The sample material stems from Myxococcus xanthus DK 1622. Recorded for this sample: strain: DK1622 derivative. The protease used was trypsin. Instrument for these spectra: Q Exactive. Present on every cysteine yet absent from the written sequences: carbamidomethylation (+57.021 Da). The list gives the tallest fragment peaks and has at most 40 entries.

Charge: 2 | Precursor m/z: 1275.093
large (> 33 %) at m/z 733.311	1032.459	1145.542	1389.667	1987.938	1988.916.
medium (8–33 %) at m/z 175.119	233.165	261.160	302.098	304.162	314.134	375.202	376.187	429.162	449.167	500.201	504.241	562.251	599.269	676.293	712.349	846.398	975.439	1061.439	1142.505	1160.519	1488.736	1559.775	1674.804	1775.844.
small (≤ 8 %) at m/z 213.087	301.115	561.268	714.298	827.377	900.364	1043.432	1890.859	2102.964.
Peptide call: LFN[Deamidated]ADPDTDAVIMIGEIGGDAEER (strong, 95%)
PTMs: deamidation on N3; Calculated monoisotopic mass: 2548.1639 Da; Intensity explained: 89%; Bond coverage: 19 of 23; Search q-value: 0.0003; From protein: Succinate--CoA ligase [ADP-forming] subunit alpha (sucD, Q1D6I8); Position in protein: 197-220; Protein's organism: Myxococcus xanthus; Neutral mass: 2548.171 Da; Residues whose order the peaks leave open: L1-F2, I12-M13, G19-D20, A21-E22
Labelled peaks:
- y10, 1032.459
- y13, 1389.667
- y19, 1987.938
- y11, 1145.542
- y7, 733.311
- y4, 504.241
- int DPDT, 429.162
- int PDTDAV, 599.269
- a2, 233.165
- y14, 1488.736
- y8, 846.398
- y15, 1559.775
- int PDTDA, 500.201
- y2, 304.162
- y16, 1674.804
- b2, 261.160
- y1, 175.119
- b5, 562.251
- y17, 1775.844
- y9, 975.439
- b11, 1160.519
- b3, 376.187
- int PDT, 314.134
- y6, 676.293
- int N[Deamidated]AD, 302.098
- b10, 1061.439
- b11-18, 1142.505
- int FN[Deamidated]AD, 449.167
- y20, 2102.964
- int GGDA, 301.115
- y18, 1890.859
- int DP, 213.087
- b10-18, 1043.432